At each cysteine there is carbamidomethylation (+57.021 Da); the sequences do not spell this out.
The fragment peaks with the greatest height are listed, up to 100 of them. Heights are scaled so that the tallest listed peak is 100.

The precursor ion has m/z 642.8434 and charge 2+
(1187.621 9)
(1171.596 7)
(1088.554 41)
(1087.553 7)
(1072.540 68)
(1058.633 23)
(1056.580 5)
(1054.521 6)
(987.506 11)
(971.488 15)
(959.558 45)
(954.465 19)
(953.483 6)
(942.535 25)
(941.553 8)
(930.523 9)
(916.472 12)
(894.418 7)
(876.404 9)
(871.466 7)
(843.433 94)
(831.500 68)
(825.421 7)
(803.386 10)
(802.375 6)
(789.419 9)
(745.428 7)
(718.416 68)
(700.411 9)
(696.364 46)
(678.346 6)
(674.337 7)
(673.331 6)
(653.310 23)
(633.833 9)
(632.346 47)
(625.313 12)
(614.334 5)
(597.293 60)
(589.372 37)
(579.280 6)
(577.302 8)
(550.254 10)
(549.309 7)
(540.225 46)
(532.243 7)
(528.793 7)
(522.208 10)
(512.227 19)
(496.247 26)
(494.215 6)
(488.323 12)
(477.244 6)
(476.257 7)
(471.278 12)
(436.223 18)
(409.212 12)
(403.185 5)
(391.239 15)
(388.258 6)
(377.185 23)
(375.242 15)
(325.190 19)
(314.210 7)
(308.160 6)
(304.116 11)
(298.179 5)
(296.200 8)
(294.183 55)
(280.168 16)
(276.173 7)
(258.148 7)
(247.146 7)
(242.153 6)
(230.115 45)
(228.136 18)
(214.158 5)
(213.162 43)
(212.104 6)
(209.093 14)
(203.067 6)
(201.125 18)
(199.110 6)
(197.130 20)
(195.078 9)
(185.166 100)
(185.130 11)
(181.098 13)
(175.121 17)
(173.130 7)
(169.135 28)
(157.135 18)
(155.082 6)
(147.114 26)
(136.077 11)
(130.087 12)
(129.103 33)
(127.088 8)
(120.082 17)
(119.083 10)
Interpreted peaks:
m/z 147.11: y1 +K
m/z 294.18: y2 +F
m/z 409.21: y3 +D
m/z 496.25: y4 +S
m/z 597.29: y5 +T
m/z 696.36: y6 +V
m/z 843.43: y7 +F
m/z 971.49: y8 +Q
m/z 1072.54: y9 +T
m/z 213.16: b2 +LV
m/z 314.21: b3 +T
m/z 129.10: y1-H2O
m/z 130.09: y1-NH3
m/z 276.17: y2-H2O
m/z 579.28: y5-H2O
m/z 678.35: y6-H2O
m/z 825.42: y7-H2O
m/z 953.48: y8-H2O
m/z 954.47: y8-NH3
m/z 477.24: y8-H2O++
m/z 1054.52: y9-H2O
m/z 577.30: y10-H2O++
m/z 296.20: b3-H2O
m/z 185.17: a2
m/z 304.12: int. TSD
m/z 377.19: int. TQF
m/z 403.19: int. VTSD
m/z 476.26: int. VTQF
m/z 120.08: imm F
Ranking:
1. LVTQFVTSDFK (prob. 90%)
Modifications: none
Molecular formula: C60H93N13O18
Precursor error: -3.0 ppm
Backbone bonds with an ion: 9 of 10
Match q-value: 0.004
Neutral mass: 1283.672 Da
Order taken from the database: L1-V2

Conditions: Proteolysis: trypsin. Instrument used: Orbitrap Fusion Lumos. Fragmentation used: HCD.